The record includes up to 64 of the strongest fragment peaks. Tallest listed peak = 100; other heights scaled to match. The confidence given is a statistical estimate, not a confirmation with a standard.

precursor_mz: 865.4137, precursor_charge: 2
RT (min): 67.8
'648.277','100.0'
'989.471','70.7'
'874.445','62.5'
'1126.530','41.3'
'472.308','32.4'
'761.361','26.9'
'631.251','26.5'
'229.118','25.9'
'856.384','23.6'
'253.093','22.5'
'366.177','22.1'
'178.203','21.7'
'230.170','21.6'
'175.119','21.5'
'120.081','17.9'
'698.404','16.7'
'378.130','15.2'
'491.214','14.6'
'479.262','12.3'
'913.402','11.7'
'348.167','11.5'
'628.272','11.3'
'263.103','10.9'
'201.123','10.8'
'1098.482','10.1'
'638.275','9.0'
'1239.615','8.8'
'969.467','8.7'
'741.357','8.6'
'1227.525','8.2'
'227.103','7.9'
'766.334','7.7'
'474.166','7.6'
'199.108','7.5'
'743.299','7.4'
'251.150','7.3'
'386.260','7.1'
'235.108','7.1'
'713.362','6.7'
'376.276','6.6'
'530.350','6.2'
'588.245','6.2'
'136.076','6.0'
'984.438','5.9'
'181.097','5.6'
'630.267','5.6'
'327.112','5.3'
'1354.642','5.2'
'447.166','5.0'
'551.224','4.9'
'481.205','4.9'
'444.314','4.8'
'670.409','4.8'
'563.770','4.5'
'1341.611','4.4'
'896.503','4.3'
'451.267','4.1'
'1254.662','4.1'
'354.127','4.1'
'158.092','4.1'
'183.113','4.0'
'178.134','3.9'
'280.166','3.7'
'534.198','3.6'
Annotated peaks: 175.119 y_1, 551.224 y_4, 648.277 y_5, 761.361 y_6, 874.445 y_7, 989.471 y_8, 1126.530 y_9, 563.770 y_9^2+, 1239.615 y_10, 1354.642 y_11, 229.118 b_2, 491.214 b_4, 741.357 b_6, 856.384 b_7, 969.467 b_8, 158.092 y_1-17, 447.166 y_3-17, 534.198 y_4-17, 630.267 y_5-18, 631.251 y_5-17, 201.123 a_2, 713.362 a_6, 235.108 internal DF-28, 251.150 internal LH, 253.093 internal HD, 263.103 internal DF, 366.177 internal DLH, 378.130 internal DFD, 474.166 internal PSC(cam)E, 479.262 internal LHDL, 481.205 internal DLHD, 120.081 imm. F
Interpretation: IDFDLHDLIPSC(cam)ER (very high, 99%)
PTMs: carbamidomethylation on C12 | Molecular formula: C75H116N20O25S | Calculated mass: 1728.8141 Da | Mass error: -0.7 ppm | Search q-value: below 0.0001 | Source protein: Peroxisomal coenzyme A diphosphatase NUDT7 (Nudt7, Q99P30) | Protein's organism: Mus musculus

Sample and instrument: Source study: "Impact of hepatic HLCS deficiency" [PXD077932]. The material is from Mus musculus. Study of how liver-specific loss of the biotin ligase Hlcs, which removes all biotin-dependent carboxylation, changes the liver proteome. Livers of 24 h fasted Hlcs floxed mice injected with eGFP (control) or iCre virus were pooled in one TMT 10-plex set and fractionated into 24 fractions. Experimental condition: run type: fraction series; material: liver; genotype: Hlcs floxed; time: 24 h fasted; tmt mix: eGFP-injected control and iCre-injected Hlcs liver knockout; fraction: 16. The proteins underwent trypsin digestion. Spectra from Orbitrap Fusion Lumos, fragmentation method HCD.